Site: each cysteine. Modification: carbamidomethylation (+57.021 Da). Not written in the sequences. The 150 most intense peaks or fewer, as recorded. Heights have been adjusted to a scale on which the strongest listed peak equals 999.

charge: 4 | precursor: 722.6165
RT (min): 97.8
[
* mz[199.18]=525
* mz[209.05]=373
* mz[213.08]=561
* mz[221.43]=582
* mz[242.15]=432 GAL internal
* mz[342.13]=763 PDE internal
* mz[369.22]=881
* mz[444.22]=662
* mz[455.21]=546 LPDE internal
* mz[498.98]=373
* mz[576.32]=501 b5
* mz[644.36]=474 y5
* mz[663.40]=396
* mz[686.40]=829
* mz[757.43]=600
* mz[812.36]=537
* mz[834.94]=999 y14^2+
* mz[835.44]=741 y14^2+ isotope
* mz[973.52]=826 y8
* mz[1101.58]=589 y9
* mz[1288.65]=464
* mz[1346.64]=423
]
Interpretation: FPFLAQNCGALPDELLQSELFGHKR (confidence 0.60); else something else (confidence 0.40)
Precursor neutral mass: 2886.437 Da

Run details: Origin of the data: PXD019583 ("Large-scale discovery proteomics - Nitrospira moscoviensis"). Sample: Nitrospira moscoviensis. Sample details: run type: fraction series; strain: M-1; genome: NZ_CP011801.1; material: cells; medium: NOB mineral salts medium with nitrite; setting: membrane bioreactor, steady state; extract: soluble protein fraction, high pH reversed-phase fractionated; fraction: high pH fraction 8. The peptides result from digestion with trypsin. The peptides were measured on Q Exactive.